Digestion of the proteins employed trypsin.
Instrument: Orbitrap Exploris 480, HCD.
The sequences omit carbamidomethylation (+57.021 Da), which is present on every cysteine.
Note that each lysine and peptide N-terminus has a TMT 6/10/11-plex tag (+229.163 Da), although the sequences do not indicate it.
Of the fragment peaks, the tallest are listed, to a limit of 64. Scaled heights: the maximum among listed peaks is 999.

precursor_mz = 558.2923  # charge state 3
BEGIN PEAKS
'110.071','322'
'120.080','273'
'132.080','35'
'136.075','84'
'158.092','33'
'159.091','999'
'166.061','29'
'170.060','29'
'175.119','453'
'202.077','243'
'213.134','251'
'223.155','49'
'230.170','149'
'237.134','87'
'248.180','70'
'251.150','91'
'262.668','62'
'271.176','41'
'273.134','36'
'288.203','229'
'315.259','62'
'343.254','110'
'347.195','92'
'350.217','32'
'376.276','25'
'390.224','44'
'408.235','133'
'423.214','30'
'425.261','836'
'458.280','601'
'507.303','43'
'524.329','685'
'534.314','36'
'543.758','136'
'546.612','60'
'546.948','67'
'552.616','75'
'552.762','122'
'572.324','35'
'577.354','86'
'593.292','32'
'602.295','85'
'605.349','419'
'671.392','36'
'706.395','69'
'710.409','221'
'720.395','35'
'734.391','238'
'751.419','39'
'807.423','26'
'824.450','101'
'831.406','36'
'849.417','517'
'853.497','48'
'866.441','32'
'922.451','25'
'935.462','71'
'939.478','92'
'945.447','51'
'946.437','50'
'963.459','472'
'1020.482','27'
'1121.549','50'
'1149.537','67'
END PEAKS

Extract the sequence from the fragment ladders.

The precursor has m/z 558.2923 and charge 3+, which gives a neutral mass of 1671.855 Da.

y series (read from the C-terminus; start 19.018, water plus a proton):
y1 175.119: +156.101 = R
y2 288.203: +113.084 = L/I
y3 425.261: +137.058 = H
y4 524.329: +99.068 = V
y5 710.409: +186.080 = W
y6 824.450: +114.041 = N
y7 939.478: +115.028 = possibly D
Last y ion to whole peptide (MH+): 733.38 = a gap, not read here

b series (read from the N-terminus; start 1.007, a proton):
b1 343.254: +342.247 = L/I with the terminal +229.16
b2 458.280: +115.026 = D
b3 605.349: +147.069 = F
b4 734.391: +129.042 = E
b5 849.417: +115.026 = possibly D
b6 963.459: +114.042 = N
b7 1149.537: +186.078 = W

Putting the steps together: LDFE<gap 115.026>NWVHLR. This is not a full sequence. L is written for L/I.

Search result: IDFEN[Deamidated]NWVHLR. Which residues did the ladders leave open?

Gap 115.026 -> N[Deamidated] (115.027)
Peptide mass: 1671.857 Da (calculated).

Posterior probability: 0.99
Peak identities: 159.09: W immonium; 425.26: y3; 524.33: y4; 458.28: b2; 849.42: b5; 963.46: b6; 175.12: y1; 605.35: b3; 110.07: H immonium; 120.08: F immonium; 213.13: y3^2+; 734.39: b4; 288.20: y2; 710.41: y5; 230.17: tag ion; 408.24: y3-NH3; 343.25: b1; 824.45: y6; 347.20: y5-NH3^2+; 939.48: y7; 251.15: internal-HL; 237.13: internal-VH; 577.35: a3; 552.62: parent-NH3^3+; 935.46: a6; 706.40: a4; 1149.54: b7; 315.26: a1; 262.67: y4^2+; 945.45: b6-H2O; 946.44: b6-NH3; 1121.55: a7; 223.16: internal-HL-CO; 507.30: y4-NH3; 271.18: y2-NH3; 831.41: b5-H2O; 158.09: y1-NH3; 350.22: internal-VHL; 423.21: internal-WVH; 807.42: y6-NH3; 922.45: y7-NH3